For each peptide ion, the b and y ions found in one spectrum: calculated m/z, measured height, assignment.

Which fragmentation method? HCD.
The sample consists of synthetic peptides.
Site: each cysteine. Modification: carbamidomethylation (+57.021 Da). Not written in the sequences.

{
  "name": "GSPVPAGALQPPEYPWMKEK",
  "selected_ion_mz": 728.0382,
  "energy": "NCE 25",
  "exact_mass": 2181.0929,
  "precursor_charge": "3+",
  "Mz": [145.0608,147.1128,242.1135,276.1554,341.1819,404.2504,409.7151,652.8208,721.3702,808.9107,818.4229,837.4214,872.9400,921.4664,971.0005,1019.5270,1207.5817,1304.6344,1432.6930,1545.7770],
  "i": [0.01,0.04,0.08,0.02,0.14,0.01,0.02,0.10,0.01,0.01,0.02,0.04,0.04,1.00,0.04,0.06,0.02,0.14,0.01,0.01],
  "ann": ["b2","y1","b3","y2","b4","y3","y6(2+)","y10(2+)","y5","y13(2+)","y6","y14(2+)","y15(2+)","y16(2+)","y17(2+)","y18(2+)","y9","y10","y11","y12"]
}

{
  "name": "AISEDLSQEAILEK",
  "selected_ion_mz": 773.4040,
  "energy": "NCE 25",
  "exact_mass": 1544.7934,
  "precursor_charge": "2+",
  "Mz": [147.1128,185.1284,272.1605,276.1554,389.2395,401.2031,459.2505,502.3235,515.7926,516.2300,573.3060,573.3607,629.3141,637.8273,681.3434,702.4033,716.3461,737.8854,830.4618,844.4047,917.4938,973.4473,1030.5779,1044.4844,1145.6049,1157.5685,1270.6525,1274.6475,1361.6794,1399.6951],
  "i": [0.16,0.50,0.18,0.20,0.54,0.05,0.01,0.22,0.01,0.28,0.02,0.18,0.14,0.04,0.26,0.20,0.04,0.04,0.26,0.03,1.00,0.11,0.32,0.10,0.48,0.10,0.03,0.18,0.82,0.02],
  "ann": ["y1","b2","b3","y2","y3","b4","y8(2+)","y4","y9(2+)","b5","y10(2+)","y5","b6","y11(2+)","y12(2+)","y6","b7","y13(2+)","y7","b8","y8","b9","y9","b10","y10","b11","b12","y11","y12","b13"]
}

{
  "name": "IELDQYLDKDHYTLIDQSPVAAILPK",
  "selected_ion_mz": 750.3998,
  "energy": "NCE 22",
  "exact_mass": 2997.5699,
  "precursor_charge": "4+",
  "Mz": [147.1128,243.1339,244.1656,356.2180,357.2496,404.7682,448.2842,470.3337,512.3135,541.3708,569.8270,612.4079,620.9841,659.3264,702.0126,711.4763,731.0233,746.4107,762.3668,763.3742,796.3970,808.5291,820.0760,843.4514,843.7551,874.4305,875.4509,881.7937,895.5612,930.9725,988.4860,990.4778,1052.5153,1096.0314],
  "i": [0.01,0.03,0.07,0.01,0.03,1.00,0.14,0.02,0.01,0.05,0.01,0.16,0.01,0.11,0.14,0.07,0.25,0.52,0.01,0.02,0.02,0.59,0.03,0.01,0.01,0.07,0.03,0.01,0.08,0.14,0.14,0.01,0.17,0.29],
  "ann": ["y1","b2","y2","b3","y3","y8(2+)","y9(2+)","y4","y10(2+)","y5","y11(2+)","y6","b15(3+)","b16(3+)","b17(3+)","y7","b18(3+)","y20(3+)","b6","b19(3+)","b20(3+)","y8","b21(3+)","y22(3+)","b22(3+)","b14(2+)","b7","y23(3+)","y9","b15(2+)","b16(2+)","b8","b17(2+)","b18(2+)"]
}

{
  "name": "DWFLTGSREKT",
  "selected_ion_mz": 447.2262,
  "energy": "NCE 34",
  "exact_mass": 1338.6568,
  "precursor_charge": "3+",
  "Mz": [120.0655,248.1605,302.1135,310.6718,339.1825,377.2031,389.7063,446.2484,449.1819,519.7825,533.3042,612.8222,620.3362,677.3577,778.4053,891.4894,1038.5579],
  "i": [0.18,0.04,0.57,0.01,0.13,0.01,0.50,0.36,0.03,0.27,0.02,0.01,0.06,0.44,1.00,0.10,0.01],
  "ann": ["y1","y2","b2","y5(2+)","y6(2+)","y3","y7(2+)","y8(2+)","b3","y9(2+)","y4","y10(2+)","y5","y6","y7","y8","y9"]
}

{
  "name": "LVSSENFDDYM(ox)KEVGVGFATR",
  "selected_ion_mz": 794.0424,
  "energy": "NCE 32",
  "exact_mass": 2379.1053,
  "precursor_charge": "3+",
  "Mz": [175.1190,213.1598,276.1666,300.1918,347.2037,494.2722,532.2984,551.2936,605.8161,650.3621,687.3477,707.3835,744.8612,802.3747,806.4519,875.9089,892.4047,932.9304,935.4945,997.4517,1040.9677,1052.9802,1063.5895,1084.4836,1134.0178,1210.6249,1373.6882,1488.7151,1603.7421],
  "i": [0.15,0.56,0.07,0.10,0.06,0.10,0.06,0.51,0.04,0.09,0.05,1.00,0.11,0.13,0.48,0.13,0.07,0.17,0.40,0.03,0.18,0.47,0.21,0.63,0.07,0.09,0.08,0.06,0.03],
  "ann": ["y1","b2","y2","b3","y3","y4","y10(2+)","y5","y11(2+)","y6","y12(2+)","y7","y13(2+)","y14(2+)","y8","y15(2+)","b8","y16(2+)","y9","y17(2+)","y18(2+)","b19(2+)","y10","y19(2+)","y20(2+)","y11","y12","y13","y14"]
}

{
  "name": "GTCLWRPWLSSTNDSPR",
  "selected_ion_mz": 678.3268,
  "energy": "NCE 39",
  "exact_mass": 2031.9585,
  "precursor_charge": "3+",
  "Mz": [159.0764,175.1190,272.1717,319.1071,359.2037,432.1911,432.1963,436.2158,474.2307,588.2736,630.3044,689.3213,708.3549,774.3716,776.3533,801.3946,857.9366,863.3854,871.4243,937.9520,976.4694,1057.5037,1162.5487,1259.6014],
  "i": [0.19,0.46,0.31,0.16,1.00,0.05,0.05,0.09,0.17,0.27,0.05,0.22,0.12,0.12,0.35,0.46,0.30,0.65,0.10,0.31,0.16,0.08,0.07,0.36],
  "ann": ["b2","y1","y2","b3","y3","b4","y8(2+)","b7(2+)","y4","y5","y11(2+)","y6","y12(2+)","b6","y7","y13(2+)","y14(2+)","y8","b7","y15(2+)","y9","b8","y10","y11"]
}

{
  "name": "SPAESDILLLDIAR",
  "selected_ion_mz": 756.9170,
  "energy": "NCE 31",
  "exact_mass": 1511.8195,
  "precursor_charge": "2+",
  "Mz": [175.1190,185.0921,246.1561,256.1292,359.2401,385.1718,472.2038,474.2671,587.2308,587.3511,700.3148,700.4352,713.4010,813.5193,926.6033,1041.6302,1128.6624,1257.7048,1328.7421,1338.7151],
  "i": [0.29,0.51,0.11,0.55,0.33,0.39,0.08,0.25,0.24,0.42,0.12,0.52,0.19,0.76,0.42,0.45,1.00,0.54,0.47,0.04],
  "ann": ["y1","b2","y2","b3","y3","b4","b5","y4","b6","y5","b7","y6","y13(2+)","y7","y8","y9","y10","y11","y12","b13"]
}

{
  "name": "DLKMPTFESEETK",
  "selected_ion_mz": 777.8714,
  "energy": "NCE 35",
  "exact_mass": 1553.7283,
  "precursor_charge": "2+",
  "Mz": [147.1128,229.1183,248.1605,357.2133,377.2031,488.2537,506.2457,534.2482,593.2777,663.8159,722.3203,869.3887,970.4364,1049.4972,1067.4891,1198.5297,1326.6246],
  "i": [0.26,0.09,0.20,0.11,0.08,0.62,0.08,0.10,0.30,0.05,0.10,0.17,0.11,0.11,1.00,0.23,0.03],
  "ann": ["y1","b2","y2","b3","y3","b4","y4","y9(2+)","y5","y11(2+)","y6","y7","y8","b9","y9","y10","y11"]
}

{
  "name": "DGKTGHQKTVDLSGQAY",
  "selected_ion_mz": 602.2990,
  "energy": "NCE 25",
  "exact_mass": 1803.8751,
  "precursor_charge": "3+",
  "Mz": [182.0812,253.1183,298.6430,301.1506,362.6723,381.1768,402.1983,426.7198,438.1983,459.2198,477.2436,525.2303,526.7778,541.2798,584.2913,638.3144,640.8333,684.3493,712.8600,724.3373,776.8893,812.4079,852.4098,852.4323,1052.5483],
  "i": [0.67,0.38,0.01,0.01,0.01,0.01,0.01,0.02,0.01,0.01,0.01,0.01,0.02,0.01,0.05,0.01,0.13,0.18,0.17,0.02,1.00,0.84,0.01,0.01,0.01],
  "ann": ["y1","y2","b6(2+)","b3","b7(2+)","y3","b4","b8(2+)","y4","b5","b9(2+)","y5","b10(2+)","y10(2+)","b11(2+)","y6","b12(2+)","b13(2+)","b14(2+)","b7","b15(2+)","b16(2+)","y8","b8","b10"]
}